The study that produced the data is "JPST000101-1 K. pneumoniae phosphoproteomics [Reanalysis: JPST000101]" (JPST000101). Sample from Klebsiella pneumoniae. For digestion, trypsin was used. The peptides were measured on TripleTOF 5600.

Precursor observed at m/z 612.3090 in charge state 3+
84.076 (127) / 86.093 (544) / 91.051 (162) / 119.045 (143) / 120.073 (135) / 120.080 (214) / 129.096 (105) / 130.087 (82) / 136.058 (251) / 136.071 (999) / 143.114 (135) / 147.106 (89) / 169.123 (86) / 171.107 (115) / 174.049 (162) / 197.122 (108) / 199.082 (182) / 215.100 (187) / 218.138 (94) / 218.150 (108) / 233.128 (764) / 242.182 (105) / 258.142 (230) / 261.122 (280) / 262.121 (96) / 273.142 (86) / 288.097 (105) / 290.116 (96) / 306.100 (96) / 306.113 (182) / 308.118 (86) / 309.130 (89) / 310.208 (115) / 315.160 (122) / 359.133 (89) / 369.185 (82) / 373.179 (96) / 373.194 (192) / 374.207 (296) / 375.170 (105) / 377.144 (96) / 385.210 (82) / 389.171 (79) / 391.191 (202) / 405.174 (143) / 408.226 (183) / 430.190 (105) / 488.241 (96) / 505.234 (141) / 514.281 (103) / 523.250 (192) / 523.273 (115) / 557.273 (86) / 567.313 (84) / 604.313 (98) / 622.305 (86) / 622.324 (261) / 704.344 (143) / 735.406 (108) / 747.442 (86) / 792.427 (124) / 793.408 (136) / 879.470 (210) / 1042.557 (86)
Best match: M[Oxidation]IIGGFSAYSGIVDW[Trp->Kynurenin]AK 90%
Elemental formula: C84H127N19O25S | Theoretical neutral mass: 1833.8971 Da | Error: +4.4 ppm | Intensity explained: 36% | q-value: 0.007 | Protein match: Serine hydroxymethyltransferase (glyA, A6TCG5) | Residues: 169-185 | Neutral mass: 1833.905 Da | Order not fixed by the main ion series: M1-I2, G4-S7, A8-Y9, A16-K17
Labelled peaks:
  120.080 Imm-F
  130.087 y1-NH3+
  218.150 y2+
  233.128 a2+
  261.122 b2+
  262.121 GGF internal
  374.207 b3+
  377.144 DW[Trp->Kynurenin]A internal
  385.210 GIVD internal
  391.191 y3-NH3+
  408.226 y3+
  505.234 y4-H2O+
  523.250 y4+
  557.273 y10++
  604.313 y5-H2O+
  622.324 y5+
  704.344 b7-H2O+
  735.406 y6+
  792.427 y7+
  879.470 y8+